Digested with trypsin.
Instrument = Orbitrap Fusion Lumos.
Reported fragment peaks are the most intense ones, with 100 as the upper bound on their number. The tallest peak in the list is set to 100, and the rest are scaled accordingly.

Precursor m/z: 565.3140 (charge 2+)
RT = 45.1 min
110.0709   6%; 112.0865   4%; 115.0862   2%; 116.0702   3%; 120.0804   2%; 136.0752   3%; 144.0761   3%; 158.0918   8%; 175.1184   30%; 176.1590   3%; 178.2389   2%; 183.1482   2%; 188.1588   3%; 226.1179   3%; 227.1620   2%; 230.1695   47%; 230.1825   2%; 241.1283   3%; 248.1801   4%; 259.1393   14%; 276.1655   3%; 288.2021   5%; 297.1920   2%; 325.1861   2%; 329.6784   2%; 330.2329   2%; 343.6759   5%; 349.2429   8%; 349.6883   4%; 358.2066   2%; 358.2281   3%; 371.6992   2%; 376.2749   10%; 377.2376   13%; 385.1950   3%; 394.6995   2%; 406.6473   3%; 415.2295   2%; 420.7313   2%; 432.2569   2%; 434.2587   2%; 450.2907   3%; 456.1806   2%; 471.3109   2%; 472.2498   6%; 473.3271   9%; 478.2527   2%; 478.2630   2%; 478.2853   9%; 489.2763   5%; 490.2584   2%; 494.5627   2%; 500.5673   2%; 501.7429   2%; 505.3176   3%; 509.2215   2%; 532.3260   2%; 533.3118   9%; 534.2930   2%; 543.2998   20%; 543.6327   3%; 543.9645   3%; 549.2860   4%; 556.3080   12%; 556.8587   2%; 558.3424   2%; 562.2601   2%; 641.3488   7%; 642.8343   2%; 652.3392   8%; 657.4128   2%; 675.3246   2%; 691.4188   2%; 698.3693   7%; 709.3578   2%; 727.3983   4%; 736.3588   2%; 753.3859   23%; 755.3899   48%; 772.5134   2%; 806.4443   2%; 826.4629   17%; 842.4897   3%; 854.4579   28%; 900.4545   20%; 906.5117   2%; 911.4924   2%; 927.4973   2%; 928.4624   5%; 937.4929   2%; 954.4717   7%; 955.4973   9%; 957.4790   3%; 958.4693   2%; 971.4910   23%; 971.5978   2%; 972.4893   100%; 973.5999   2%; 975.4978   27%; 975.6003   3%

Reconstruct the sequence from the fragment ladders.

In neutral form, the 2+ precursor at m/z 565.3140 has a mass of 1128.613 Da.

y ladder (C-terminus first), start = water + proton (19.018):
y1 175.1184: +156.1006 = R
y2 276.1655: +101.0471 = T
y(n) 432.2569: +156.0914 = tentatively R, or G + V, order unknown
y(n) 489.2763: +57.0194 = G
y(n) 652.3392: +163.0629 = Y
y(n) 753.3859: +101.0467 = T
Beyond the last y ion, up to the whole peptide (MH+): 376.23 = F with the terminal +229.16

The b series is read from the N-terminus and starts from a proton (1.007):
b1 377.2376: +376.2303 = F with the terminal +229.16
b2 478.2853: +101.0477 = T
b3 641.3488: +163.0635 = Y
b4 698.3693: +57.0205 = G
b5 755.3899: +57.0206 = G
b6 854.4579: +99.0680 = V
b7 955.4973: +101.0394 = T
MH+ less water exceeds the last b ion by 156.11, corresponding to R

The peptide [TMT6plex]-FTYGGVTR is the match, with a theoretical mass of 1128.613 Da.

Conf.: 0.99
Fragment matches: b5 (755.3899); intact tag (230.1695); y1 (175.1184); b6 (854.4579); y7 (753.3859); a6 (826.4629); y2-NH3 (259.1393); b1 (377.2376); parent-H2O++ (556.3080); b2 (478.2853); b7 (955.4973); a1 (349.2429); y6 (652.3392); y1-NH3 (158.0918); b4 (698.3693); b3 (641.3488); y5-NH3 (472.2498); y5 (489.2763); imm. R-NH3 (112.0865); a5 (727.3983); imm. Y (136.0752); y2 (276.1655); a2 (450.2907); imm. F (120.0804); y4-NH3 (415.2295); y4 (432.2569); y3-NH3 (358.2066); b7-H2O (937.4929); y7-NH3 (736.3588)